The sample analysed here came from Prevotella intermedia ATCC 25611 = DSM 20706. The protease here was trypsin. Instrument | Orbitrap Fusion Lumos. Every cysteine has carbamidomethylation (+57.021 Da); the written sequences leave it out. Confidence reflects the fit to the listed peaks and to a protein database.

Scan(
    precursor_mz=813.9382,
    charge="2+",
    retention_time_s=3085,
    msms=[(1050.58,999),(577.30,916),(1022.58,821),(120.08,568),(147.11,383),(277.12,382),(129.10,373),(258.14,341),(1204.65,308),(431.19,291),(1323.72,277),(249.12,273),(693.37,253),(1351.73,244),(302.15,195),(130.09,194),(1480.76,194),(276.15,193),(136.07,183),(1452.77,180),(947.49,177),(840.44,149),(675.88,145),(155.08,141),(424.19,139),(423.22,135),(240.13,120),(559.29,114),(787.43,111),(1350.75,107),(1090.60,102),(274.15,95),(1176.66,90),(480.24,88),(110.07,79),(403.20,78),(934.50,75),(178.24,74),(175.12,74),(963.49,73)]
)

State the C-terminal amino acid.
Lysine (K).

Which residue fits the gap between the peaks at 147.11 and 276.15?
The gap comes to 129.04. The residue that fits is glutamate (E), residue mass 129.04.

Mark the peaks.
immonium F: 120.08
y1-H2O: 129.10
y1-NH3: 130.09
y1: 147.11
int(PG): 155.08
a2: 249.12
y2-H2O: 258.14
y2: 276.15
b2: 277.12
int(PGF): 302.15
y3: 423.22
b3: 424.19
int(PGFE): 431.19
y4: 480.24
y5-H2O: 559.29
y5: 577.30
y11^2+: 675.88
b5: 693.37
y7: 787.43
b6: 840.44
y8: 934.50
a8: 1022.58
b8: 1050.58
y9: 1090.60
a10: 1176.66
b10: 1204.65
a11: 1323.72
y11: 1350.75
b11: 1351.73
a12: 1452.77
b12: 1480.76

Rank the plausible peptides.
1) FEFLRFPLPGFEK 99%

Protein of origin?
TonB-dependent receptor (CTM58_08615, A0A2M8TW07), residues 80 to 92; number of other genes with the same peptide: 12.

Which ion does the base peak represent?
m/z 1050.58: b8, the first 8 residues (FEFLRFPL), charge 1+.

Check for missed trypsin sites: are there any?
After R5; 1 in total.